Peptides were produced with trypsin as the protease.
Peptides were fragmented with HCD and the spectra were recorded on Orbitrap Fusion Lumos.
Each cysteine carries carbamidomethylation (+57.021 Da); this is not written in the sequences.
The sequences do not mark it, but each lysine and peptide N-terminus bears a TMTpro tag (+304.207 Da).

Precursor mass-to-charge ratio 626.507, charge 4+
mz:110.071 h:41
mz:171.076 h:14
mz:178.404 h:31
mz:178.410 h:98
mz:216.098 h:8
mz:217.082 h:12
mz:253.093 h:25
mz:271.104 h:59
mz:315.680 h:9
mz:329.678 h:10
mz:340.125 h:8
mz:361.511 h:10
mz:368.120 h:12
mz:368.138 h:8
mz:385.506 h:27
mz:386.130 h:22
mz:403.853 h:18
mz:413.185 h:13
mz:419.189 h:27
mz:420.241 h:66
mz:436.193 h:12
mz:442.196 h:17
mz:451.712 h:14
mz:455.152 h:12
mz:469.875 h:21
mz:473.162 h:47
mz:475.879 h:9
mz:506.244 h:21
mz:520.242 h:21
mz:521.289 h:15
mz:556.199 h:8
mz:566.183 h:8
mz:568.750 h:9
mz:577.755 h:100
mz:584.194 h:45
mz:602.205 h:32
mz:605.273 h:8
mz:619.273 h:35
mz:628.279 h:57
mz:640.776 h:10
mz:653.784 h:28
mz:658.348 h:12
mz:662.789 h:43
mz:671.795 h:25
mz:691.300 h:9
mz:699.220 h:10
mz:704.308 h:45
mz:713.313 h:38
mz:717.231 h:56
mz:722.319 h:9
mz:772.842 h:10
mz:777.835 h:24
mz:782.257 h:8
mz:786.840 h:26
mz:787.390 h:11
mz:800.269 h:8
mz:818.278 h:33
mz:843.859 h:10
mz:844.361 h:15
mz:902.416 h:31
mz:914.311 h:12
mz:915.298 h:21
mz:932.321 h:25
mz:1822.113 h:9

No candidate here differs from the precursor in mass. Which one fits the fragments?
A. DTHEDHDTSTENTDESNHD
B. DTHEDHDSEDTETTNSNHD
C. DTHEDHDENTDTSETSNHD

Candidate A. Matching the b and y ions to the spectrum gives 17 for A, 11 for B and 11 for C.

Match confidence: very high
Assigned peaks: 271.104: y2+; 420.241: b1+; 521.289: b2+; 658.348: b3+; 329.678: b3++; 787.390: b4+; 902.416: b5+; 451.712: b5++; 520.242: b6++; 577.755: b7++; 385.506: b7+++; 628.279: b8++; 419.189: b8+++; 671.795: b9++; 722.319: b10++; 786.840: b11++; 843.859: b12++; 253.093: y2-H2O+; 368.120: y3-NH3+; 455.152: y4-NH3+; 584.194: y5-NH3+; 699.220: y6-NH3+; 800.269: y7-NH3+; 914.311: y8-NH3+; 568.750: b7-H2O++; 619.273: b8-H2O++; 662.789: b9-H2O++; 713.313: b10-H2O++; 777.835: b11-H2O++; 216.098: internal NT; 217.082: internal DT; 110.071: H immonium; 844.361: b12++ isotope